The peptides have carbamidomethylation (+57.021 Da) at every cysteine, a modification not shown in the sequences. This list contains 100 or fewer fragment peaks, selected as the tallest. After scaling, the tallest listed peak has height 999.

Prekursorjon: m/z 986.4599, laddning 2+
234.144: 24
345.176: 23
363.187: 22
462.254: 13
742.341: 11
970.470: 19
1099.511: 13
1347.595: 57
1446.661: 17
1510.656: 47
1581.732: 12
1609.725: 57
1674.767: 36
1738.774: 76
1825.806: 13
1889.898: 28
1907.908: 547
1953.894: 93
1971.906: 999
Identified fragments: 1971.91 precursor | 1738.77 b14 | 1347.60 b11 | 1609.73 b13 | 1510.66 b12 | 1674.77 b14-CH4SO | 234.14 y2 | 345.18 y3-H2O | 363.19 y3 | 970.47 b8 | 1446.66 b12-CH4SO | 1825.81 b15 | 462.25 y4 | 1099.51 b9 | 1581.73 a13
Peptide matches:
1) AVIHYRDDETM[Oxidation]YVESK (prob. 0.90)
Modifications: oxidation on M11
Monoisotopic mass: 1970.9044 Da
Precursor mass error: +0.4 ppm
Explained intensity: 68%
Backbone bonds with an ion: 7 of 15
Taxon: Mus musculus
Precursor neutral mass: 1970.905 Da

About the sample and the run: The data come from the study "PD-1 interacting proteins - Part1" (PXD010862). Taxonomy: Mus musculus. Sample details: material: CD4+ effector T cells; extract: Strep-Tactin affinity purification of PD-1 complexes. Digestion was done with trypsin. The mass spectrometer used for acquisition was Orbitrap Fusion Lumos. Peaks come from MaxQuant's processed lists, in which most multiply charged fragments are given as 1+.